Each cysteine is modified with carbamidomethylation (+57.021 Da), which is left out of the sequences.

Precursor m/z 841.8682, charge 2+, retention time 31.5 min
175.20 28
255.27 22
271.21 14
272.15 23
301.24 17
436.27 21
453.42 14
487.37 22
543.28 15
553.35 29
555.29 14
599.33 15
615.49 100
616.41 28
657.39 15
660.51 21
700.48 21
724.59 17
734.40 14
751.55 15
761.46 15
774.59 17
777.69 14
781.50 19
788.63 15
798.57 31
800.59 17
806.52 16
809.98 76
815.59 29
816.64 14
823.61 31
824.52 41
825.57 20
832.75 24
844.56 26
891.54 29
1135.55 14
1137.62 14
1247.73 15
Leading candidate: DANASM[Oxidation]YVQHDIM[Oxidation]R
Chance of being right: 50%
Not ruled out: RDETMTWFYYDR [15%]
Another sequence also explains some of the peaks.
Peak assignments, assuming the first: 175.20 is y1; 815.59 is y6; 301.24 is b3; 798.57 is y6-NH3; 816.64 is y6 isotope

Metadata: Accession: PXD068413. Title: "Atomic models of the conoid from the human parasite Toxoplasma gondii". The sample was prepared from Toxoplasma gondii. Cleaved with trypsin. What were the spectra measured on? Orbitrap Eclipse. The fragment scans are low resolution (about ±0.5 m/z).